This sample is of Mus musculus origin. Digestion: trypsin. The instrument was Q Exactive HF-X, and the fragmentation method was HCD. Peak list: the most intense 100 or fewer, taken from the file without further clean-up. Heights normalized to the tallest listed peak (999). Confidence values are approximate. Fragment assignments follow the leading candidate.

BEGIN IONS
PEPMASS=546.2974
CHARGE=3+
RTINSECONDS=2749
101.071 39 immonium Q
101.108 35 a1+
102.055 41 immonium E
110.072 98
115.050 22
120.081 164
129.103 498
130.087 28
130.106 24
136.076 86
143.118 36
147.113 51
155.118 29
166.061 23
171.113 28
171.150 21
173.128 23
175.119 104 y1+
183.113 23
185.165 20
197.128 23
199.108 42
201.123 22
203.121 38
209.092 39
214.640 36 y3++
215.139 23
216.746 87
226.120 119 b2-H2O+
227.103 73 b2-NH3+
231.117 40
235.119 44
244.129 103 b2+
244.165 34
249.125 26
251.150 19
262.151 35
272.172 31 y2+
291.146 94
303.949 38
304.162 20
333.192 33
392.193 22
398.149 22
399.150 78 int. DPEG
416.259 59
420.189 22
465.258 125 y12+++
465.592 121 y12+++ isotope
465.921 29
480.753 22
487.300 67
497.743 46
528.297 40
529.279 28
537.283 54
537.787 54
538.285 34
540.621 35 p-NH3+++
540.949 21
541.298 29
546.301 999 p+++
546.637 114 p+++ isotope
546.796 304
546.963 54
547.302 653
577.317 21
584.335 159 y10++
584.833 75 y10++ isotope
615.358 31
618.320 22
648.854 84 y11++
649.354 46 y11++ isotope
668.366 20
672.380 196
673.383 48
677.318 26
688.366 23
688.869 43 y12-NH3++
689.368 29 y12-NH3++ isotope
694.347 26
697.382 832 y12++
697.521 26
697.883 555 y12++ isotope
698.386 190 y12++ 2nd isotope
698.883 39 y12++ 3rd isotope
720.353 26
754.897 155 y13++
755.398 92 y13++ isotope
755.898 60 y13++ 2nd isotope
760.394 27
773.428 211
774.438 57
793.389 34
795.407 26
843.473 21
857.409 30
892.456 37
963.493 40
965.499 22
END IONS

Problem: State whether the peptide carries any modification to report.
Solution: Modifications to report: none.

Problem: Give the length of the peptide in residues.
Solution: Residues: 14.

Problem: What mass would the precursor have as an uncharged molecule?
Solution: Mass (neutral) 1635.870 Da, computed as (m/z − 1.00728) × 3.

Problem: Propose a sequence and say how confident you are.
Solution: KDPEGAQILQERPR
Assignment confidence: near certain